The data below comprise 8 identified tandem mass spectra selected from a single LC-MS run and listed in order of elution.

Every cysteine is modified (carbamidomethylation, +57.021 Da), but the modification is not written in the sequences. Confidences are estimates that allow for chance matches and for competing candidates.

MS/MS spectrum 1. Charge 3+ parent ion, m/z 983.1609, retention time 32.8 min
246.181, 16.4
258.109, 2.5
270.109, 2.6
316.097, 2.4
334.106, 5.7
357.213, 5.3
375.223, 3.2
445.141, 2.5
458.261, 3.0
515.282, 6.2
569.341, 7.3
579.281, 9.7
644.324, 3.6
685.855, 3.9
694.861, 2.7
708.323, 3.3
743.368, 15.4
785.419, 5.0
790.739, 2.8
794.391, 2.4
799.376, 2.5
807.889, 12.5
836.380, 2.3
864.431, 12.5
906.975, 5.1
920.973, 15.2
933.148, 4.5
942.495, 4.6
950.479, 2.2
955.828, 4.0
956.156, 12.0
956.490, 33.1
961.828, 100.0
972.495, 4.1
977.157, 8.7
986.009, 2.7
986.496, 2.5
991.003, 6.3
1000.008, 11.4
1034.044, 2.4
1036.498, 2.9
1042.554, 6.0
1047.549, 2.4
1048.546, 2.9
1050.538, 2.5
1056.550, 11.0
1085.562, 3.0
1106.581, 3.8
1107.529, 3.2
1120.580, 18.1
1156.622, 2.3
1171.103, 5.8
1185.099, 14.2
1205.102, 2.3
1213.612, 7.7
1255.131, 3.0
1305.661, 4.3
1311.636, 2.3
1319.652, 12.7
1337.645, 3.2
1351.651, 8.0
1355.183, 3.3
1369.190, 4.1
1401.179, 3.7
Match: RAVIESENSVERDELLASLQEGM(ox)EVK
Probability correct: 99%
Assignments:
246.181  y2
258.109  int. QE
316.097  int. EGM(ox)-H2O
334.106  int. EGM(ox)
357.213  y3-H2O
375.223  y3
458.261  y4-CH4SO
515.282  y5-CH4SO
569.341  b5
579.281  y5
644.324  y6-CH4SO
685.855  b12++
708.323  y6
743.368  b13++
785.419  b7
799.376  b14-NH3++
807.889  b14++
836.380  y7
864.431  b15++
920.973  b16++
956.490  b17++
961.828  p-CH4SO+++
972.495  y17-H2O++
977.157  p-H2O+++
986.496  b9
991.003  b18-H2O++
1000.008  b18++
1036.498  y9
1047.549  b19-H2O++
1056.550  b19++
1085.562  b10
1107.529  y10
1120.580  b20++
1156.622  y11-CH4SO
1185.099  b21++
1205.102  b22-NH3++
1213.612  b22++
1351.651  b24++
1401.179  b25++

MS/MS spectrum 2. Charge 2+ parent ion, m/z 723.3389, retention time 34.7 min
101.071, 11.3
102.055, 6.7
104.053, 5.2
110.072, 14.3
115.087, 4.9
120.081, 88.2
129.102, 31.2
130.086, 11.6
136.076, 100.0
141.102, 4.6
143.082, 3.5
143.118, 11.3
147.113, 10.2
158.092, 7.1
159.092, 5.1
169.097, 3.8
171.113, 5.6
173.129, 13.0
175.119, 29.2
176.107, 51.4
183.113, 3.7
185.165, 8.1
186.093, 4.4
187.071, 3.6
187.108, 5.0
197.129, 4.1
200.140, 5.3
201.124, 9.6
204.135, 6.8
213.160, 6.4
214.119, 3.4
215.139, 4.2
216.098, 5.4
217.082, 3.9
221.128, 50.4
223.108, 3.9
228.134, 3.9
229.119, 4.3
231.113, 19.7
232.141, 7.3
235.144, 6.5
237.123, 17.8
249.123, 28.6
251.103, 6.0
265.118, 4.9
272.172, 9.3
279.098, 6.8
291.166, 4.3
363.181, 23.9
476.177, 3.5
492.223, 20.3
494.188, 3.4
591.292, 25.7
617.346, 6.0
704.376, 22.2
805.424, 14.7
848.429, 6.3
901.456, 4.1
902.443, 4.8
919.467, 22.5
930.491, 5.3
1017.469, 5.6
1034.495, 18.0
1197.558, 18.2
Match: FTYDNTLVEGMR
Probability correct: 99%
Assignments:
102.055  Imm-E
104.053  Imm-M
120.081  Imm-F
136.076  Imm-Y
158.092  y1-NH3
175.119  y1
185.165  int. LV-CO
187.071  int. EG
197.129  int. TL-H2O
201.124  int. VE-CO
213.160  int. LV
215.139  int. TL
216.098  int. NT
221.128  a2
229.119  int. VE
231.113  b2-H2O
237.123  int. TY-CO
249.123  b2
251.103  int. YD-CO
265.118  int. TY
279.098  int. YD
363.181  y3
492.223  y4
494.188  int. TYDN
591.292  y5
704.376  y6
805.424  y7
901.456  y8-H2O
902.443  y8-NH3
919.467  y8
1017.469  y9-NH3
1034.495  y9
1197.558  y10

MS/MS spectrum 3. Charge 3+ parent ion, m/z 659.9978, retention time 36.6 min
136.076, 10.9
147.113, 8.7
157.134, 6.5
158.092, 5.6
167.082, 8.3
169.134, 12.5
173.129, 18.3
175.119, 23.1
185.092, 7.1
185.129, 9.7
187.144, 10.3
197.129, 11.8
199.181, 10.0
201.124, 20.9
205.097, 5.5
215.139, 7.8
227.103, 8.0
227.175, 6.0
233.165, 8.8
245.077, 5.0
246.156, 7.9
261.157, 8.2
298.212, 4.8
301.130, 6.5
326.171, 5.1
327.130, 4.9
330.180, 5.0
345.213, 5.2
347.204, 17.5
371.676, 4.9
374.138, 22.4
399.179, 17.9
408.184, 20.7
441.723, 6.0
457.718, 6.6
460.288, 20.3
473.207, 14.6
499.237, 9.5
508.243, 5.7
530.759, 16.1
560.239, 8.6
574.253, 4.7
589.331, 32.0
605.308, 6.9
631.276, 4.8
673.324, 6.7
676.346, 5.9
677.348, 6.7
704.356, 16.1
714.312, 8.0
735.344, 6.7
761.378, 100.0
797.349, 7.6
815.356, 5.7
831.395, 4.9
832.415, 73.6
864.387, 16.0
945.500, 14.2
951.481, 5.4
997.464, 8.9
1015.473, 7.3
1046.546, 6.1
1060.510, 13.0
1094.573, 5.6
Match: LSPEM(ox)VSATTLAGDEITAR
Probability correct: 99%
Assignments:
157.134  int. LA-CO
158.092  y1-NH3
167.082  int. SP-H2O
173.129  a2
175.119  y1
185.092  int. SP
185.129  int. LA
187.144  int. TL-CO
197.129  int. TL-H2O
201.124  b2
215.139  int. TL
227.103  int. PE
245.077  int. DE
246.156  y2
330.180  y3-NH3
347.204  y3
374.138  int. PEM(ox)
460.288  y4
473.207  int. PEM(ox)V
560.239  int. PEM(ox)VS
574.253  b5
589.331  y5
631.276  int. PEM(ox)VSA
673.324  b6
704.356  y6
761.378  y7
831.395  b8
832.415  y8
945.500  y9
1015.473  b10-H2O
1046.546  y10

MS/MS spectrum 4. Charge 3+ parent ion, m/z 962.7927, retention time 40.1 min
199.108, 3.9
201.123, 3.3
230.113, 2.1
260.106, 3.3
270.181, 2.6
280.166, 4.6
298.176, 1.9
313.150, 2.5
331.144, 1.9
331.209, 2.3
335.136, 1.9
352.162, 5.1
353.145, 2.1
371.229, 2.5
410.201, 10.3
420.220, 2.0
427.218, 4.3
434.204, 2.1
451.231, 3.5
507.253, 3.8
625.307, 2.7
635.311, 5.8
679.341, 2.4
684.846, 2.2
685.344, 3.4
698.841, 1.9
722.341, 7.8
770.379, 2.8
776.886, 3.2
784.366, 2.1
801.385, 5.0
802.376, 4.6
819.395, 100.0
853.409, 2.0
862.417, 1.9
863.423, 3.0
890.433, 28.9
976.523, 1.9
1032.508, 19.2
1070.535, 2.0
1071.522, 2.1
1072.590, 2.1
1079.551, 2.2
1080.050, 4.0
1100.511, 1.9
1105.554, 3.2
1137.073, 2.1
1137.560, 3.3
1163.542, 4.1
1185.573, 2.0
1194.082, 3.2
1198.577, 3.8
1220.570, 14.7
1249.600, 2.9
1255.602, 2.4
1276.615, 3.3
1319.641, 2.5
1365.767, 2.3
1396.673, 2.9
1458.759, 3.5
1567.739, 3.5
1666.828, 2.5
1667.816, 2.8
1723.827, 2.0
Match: GNPTVEAEVHLESGFVGMAAAPSGASTGSR
Probability correct: 90%
Assignments:
199.108  int. PT
201.123  int. TV
260.106  int. GMA
280.166  int. PTV-H2O
298.176  int. PTV
313.150  int. NPT
331.144  int. GMAA
352.162  b4-H2O
353.145  b4-NH3
410.201  y9++
420.220  y4
427.218  int. PTVE
451.231  b5-H2O
507.253  y5
635.311  y7
722.341  y8
784.366  b15++
801.385  y9-H2O
802.376  y9-NH3
819.395  y9
853.409  b17-H2O++
862.417  b17++
890.433  y10
1032.508  y12
1163.542  y13
1220.570  y14
1276.615  b12
1319.641  y15
1567.739  b15
1723.827  b17

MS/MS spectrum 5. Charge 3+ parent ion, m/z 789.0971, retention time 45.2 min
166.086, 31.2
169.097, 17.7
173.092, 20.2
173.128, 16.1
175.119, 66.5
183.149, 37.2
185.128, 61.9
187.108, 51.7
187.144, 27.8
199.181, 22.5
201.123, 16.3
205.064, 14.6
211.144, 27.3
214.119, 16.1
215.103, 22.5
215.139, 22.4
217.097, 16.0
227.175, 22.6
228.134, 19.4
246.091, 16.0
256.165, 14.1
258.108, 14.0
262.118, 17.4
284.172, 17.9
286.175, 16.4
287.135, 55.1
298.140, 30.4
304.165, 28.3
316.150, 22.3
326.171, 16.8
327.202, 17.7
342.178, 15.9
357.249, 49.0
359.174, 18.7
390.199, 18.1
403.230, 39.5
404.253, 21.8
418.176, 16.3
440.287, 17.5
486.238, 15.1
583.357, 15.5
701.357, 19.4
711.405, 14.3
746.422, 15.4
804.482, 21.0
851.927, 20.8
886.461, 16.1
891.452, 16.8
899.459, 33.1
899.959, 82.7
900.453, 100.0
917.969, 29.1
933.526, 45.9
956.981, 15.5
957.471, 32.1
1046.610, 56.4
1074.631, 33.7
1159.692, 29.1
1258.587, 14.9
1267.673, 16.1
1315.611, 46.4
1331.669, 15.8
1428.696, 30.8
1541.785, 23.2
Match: IAAEGGVLIILGNEESTDSIVHK
Probability correct: 90%
Assignments:
185.128  b2
256.165  b3
284.172  y2
583.357  y5
711.405  b8
886.461  y8
1258.587  y11
1315.611  y12
1428.696  y13
1541.785  y14

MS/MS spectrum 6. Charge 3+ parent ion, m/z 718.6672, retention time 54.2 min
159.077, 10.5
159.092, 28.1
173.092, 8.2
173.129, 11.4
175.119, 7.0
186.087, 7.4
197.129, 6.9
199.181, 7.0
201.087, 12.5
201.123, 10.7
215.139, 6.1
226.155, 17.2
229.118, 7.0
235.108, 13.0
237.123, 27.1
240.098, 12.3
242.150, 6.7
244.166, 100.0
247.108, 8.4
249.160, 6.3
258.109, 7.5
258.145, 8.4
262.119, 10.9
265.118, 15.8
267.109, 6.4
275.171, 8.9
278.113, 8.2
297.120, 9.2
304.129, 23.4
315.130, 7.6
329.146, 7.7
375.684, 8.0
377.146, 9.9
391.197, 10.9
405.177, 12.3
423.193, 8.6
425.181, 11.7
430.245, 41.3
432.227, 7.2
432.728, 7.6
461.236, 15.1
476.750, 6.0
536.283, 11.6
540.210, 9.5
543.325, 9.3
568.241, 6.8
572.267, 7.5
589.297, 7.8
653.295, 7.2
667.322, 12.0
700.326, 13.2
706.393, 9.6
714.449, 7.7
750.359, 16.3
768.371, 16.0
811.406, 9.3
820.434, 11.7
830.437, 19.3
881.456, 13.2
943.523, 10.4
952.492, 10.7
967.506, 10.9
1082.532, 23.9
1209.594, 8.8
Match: GTYTYGDNSLDFNYLWPK
Probability correct: 99%
Assignments:
159.077  b2
159.092  Imm-W
226.155  y2-H2O
244.166  y2
304.129  b3-H2O
377.146  int. DFN
391.197  int. NYL
405.177  b4-H2O
425.181  int. FNY
430.245  y3
540.210  int. DFNY
543.325  y4
568.241  b5-H2O
706.393  y5
820.434  y6
967.506  y7
1082.532  y8

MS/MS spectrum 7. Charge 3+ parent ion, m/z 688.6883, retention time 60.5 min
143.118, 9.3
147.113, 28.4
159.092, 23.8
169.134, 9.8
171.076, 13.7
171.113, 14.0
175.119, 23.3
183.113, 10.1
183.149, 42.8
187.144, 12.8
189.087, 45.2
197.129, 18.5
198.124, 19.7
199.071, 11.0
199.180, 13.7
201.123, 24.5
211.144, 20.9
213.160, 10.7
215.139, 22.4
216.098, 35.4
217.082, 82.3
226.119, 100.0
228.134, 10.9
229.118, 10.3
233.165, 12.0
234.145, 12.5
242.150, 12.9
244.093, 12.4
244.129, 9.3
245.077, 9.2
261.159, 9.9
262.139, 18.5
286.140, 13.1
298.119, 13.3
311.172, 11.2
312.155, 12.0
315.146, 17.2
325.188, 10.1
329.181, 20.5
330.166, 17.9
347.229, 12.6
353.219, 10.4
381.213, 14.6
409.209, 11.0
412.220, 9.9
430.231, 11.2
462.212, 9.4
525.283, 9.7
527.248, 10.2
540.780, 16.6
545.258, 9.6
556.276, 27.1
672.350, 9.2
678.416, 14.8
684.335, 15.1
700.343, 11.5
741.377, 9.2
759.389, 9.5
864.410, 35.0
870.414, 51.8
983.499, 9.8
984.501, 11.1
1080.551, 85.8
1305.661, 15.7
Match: SEISQLTPQPIWQFFDK
Probability correct: 99%
Assignments:
147.113  y1
159.092  Imm-W
183.113  int. IS-H2O
183.149  int. PI-CO
187.144  int. LT-CO
189.087  a2
197.129  int. LT-H2O
198.124  int. PQ-CO
199.071  b2-H2O
201.123  int. IS
211.144  int. PI
215.139  int. LT
216.098  int. SQ
217.082  b2
226.119  int. PQ
242.150  int. QL
244.129  y2-H2O
262.139  y2
311.172  int. ISQ-H2O
312.155  b3-H2O
315.146  int. WQ
329.181  int. ISQ
330.166  b3
409.209  y3
430.231  int. SQLT
462.212  int. WQF
525.283  int. QPIW
527.248  b5-H2O
540.780  y8++
545.258  b5
556.276  y4
672.350  int. PIWQF
684.335  y5
741.377  b7-H2O
759.389  b7
870.414  y6
983.499  y7
984.501  b9
1080.551  y8
1305.661  y10

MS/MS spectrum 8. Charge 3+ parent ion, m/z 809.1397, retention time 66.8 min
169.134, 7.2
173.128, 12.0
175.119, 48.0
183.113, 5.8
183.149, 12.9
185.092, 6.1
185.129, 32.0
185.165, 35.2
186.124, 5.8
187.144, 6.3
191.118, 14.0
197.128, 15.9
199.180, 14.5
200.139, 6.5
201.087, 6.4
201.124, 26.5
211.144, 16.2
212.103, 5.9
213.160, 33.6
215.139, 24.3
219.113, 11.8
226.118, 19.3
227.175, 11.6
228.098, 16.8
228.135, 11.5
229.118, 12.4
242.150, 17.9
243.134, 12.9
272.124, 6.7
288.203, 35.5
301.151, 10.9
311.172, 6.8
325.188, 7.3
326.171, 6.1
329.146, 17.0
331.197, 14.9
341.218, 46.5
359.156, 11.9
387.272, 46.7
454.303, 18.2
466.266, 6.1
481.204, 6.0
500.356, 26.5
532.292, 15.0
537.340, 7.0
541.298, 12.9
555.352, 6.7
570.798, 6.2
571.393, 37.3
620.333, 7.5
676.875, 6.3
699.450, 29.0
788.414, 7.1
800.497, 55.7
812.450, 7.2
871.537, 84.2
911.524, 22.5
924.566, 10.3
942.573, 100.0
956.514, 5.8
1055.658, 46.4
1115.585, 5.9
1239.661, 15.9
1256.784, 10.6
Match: VLQLTEQVTSASLLAATQALVLR
Probability correct: 99%
Assignments:
173.128  int. VT-CO
175.119  y1
183.113  int. VT-H2O
185.129  int. LA
185.165  a2
187.144  int. LT-CO
197.128  int. LT-H2O
199.180  int. LL-CO
200.139  int. QV-CO
201.124  int. VT
213.160  b2
215.139  int. LT
227.175  int. LL
228.135  int. QV
242.150  int. LQ
288.203  y2
301.151  int. ATQ
341.218  b3
359.156  int. TEQ
387.272  y3
454.303  b4
500.356  y4
537.340  b5-H2O
555.352  b5
571.393  y5
699.450  y6
800.497  y7
812.450  b7
871.537  y8
911.524  b8
924.566  y9-H2O
942.573  y9
1055.658  y10
1239.661  b12-H2O

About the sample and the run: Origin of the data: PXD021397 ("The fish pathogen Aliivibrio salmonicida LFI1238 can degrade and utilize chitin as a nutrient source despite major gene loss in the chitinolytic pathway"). The biological material was derived from Aliivibrio salmonicida LFI1238. Recorded for this sample: strain: LFI1238; medium: minimal medium with 1% beta-chitin as sole carbon source; time: mid-exponential phase. Proteins were cut into peptides with trypsin. Spectra from Q Exactive, fragmentation method HCD.